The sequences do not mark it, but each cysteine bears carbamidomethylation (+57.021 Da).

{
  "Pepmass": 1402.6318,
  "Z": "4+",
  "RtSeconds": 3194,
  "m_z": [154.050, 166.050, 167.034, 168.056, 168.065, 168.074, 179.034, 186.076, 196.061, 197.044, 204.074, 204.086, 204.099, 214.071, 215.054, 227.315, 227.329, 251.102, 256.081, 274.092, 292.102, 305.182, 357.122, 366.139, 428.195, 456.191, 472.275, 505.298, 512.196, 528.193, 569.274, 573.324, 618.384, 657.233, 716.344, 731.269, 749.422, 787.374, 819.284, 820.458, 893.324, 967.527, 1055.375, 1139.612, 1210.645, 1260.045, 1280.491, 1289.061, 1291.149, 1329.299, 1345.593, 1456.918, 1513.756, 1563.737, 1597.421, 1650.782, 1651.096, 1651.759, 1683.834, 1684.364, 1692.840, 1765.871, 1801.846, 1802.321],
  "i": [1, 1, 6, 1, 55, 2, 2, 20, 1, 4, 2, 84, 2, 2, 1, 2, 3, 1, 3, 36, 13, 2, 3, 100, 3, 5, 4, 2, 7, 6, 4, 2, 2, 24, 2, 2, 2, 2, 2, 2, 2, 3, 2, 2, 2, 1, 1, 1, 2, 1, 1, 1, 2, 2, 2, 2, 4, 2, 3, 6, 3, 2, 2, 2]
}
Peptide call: unidentified

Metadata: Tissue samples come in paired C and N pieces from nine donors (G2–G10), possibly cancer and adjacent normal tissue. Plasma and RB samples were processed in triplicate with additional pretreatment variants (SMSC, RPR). Digested with trypsin. Fragmentation: HCD.